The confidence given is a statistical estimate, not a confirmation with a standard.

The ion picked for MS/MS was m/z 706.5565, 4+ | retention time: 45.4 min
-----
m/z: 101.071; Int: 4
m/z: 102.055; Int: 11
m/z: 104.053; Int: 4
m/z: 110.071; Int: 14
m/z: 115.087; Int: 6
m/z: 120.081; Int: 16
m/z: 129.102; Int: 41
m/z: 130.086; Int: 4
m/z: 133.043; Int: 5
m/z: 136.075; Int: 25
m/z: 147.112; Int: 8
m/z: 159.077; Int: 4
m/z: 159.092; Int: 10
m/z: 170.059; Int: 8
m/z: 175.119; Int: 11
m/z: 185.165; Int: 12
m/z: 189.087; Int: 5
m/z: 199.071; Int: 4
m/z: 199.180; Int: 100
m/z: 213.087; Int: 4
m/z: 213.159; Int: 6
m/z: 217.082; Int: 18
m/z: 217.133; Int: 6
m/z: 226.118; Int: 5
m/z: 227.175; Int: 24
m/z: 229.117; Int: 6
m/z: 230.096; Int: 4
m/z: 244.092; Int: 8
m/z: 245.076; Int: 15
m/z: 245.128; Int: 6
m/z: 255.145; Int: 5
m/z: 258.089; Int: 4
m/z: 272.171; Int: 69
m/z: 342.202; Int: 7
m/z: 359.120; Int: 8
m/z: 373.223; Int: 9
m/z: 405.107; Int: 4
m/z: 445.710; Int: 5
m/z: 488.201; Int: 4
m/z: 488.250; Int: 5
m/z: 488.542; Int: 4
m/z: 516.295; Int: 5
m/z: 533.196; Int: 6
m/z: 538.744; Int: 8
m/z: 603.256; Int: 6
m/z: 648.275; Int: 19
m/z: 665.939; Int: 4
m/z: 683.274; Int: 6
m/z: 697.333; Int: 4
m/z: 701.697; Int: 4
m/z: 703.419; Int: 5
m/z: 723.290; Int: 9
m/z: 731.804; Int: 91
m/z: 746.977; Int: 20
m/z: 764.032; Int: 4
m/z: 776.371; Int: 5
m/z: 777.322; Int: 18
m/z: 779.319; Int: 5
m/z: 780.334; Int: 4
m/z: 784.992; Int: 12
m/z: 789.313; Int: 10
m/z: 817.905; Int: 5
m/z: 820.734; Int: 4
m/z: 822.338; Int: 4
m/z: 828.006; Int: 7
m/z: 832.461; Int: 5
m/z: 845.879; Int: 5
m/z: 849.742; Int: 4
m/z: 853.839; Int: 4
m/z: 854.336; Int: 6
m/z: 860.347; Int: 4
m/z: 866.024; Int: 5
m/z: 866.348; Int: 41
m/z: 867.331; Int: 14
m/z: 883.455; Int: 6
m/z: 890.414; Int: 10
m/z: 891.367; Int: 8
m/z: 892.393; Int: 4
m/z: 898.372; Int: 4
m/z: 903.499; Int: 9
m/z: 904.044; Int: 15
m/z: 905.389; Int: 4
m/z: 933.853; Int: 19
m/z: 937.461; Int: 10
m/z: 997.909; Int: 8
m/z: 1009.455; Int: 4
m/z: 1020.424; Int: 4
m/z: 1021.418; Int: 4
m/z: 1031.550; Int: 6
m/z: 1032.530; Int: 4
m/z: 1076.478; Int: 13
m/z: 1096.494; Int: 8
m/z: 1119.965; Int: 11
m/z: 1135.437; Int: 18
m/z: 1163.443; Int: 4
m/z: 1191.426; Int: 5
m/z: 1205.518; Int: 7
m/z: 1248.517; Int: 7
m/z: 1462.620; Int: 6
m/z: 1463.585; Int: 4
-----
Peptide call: LLN(+0.98)ENPFKC(+57.02)EDPC(+57.02)EGENKC(+57.02)SEPR
ID confidence: 90%
Not ruled out: LLNEN(+0.98)PFKC(+57.02)EDPC(+57.02)EGENKC(+57.02)SEPR, 10%
Elemental formula: C115H179N33O44S3; Error: +0.8 ppm; Backbone bonds with an ion: 19 of 22; Protein match: A-kinase anchor protein 4 (AKAP4, Q5JQC9); Location: 637-659; Precursor neutral mass: 2822.197 Da; Residues whose order the peaks leave open: P6-F7, G15-E16, S20-E21
Fragment assignments for the first candidate: y1 +R (175.119) | y2 +P (272.171) | y4 +SE (488.250) | y5 +C(+57.02) (648.275) | y6 +K (776.371) | y7 +N (890.414) | y7^2+ (445.710) | y9 +GE (1076.478) | y9^2+ (538.744) | y10 +E (1205.518) | y11^2+ +C(+57.02) (683.274) | y12^2+ +P (731.804) | y12^3+ (488.201) | y13^2+ +D (789.313) | y14^2+ +E (853.839) | y15^2+ +C(+57.02) (933.853) | y16^2+ +K (997.909) | y18^2+ +PF (1119.965) | y18^3+ (746.977) | y19^3+ +N (784.992) | y20^3+ +E (828.006) | y21^3+ +N(+0.98) (866.348) | y22^3+ +L (904.044) | b2 +LL (227.175) | b3 +N(+0.98) (342.202) | b19^3+ (779.319) | y2-NH3 (255.145) | y12-NH3^2+ (723.290) | a2 (199.180) | int. SE-CO (189.087) | int. SE-H2O (199.071) | int. DP (213.087) | int. SE (217.082) | int. PF-CO (217.133) | int. LN(+0.98) (229.117) | int. PC(+57.02)-CO (230.096) | int. EN (244.092) | int. N(+0.98)E (245.076) | int. PF (245.128) | int. PC(+57.02) (258.089) | int. N(+0.98)EN (359.120) | int. PFK (373.223) | int. C(+57.02)ED (405.107) | int. PFKC(+57.02)ED (777.322) | imm. E (102.055) | imm. F (120.081) | imm. C(cam) (133.043) | y14^2+ isotope (854.336)

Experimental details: Source organism: Homo sapiens. Sample details: material: ejaculated spermatozoa. Protease: trypsin. Fragmentation was carried out by HCD.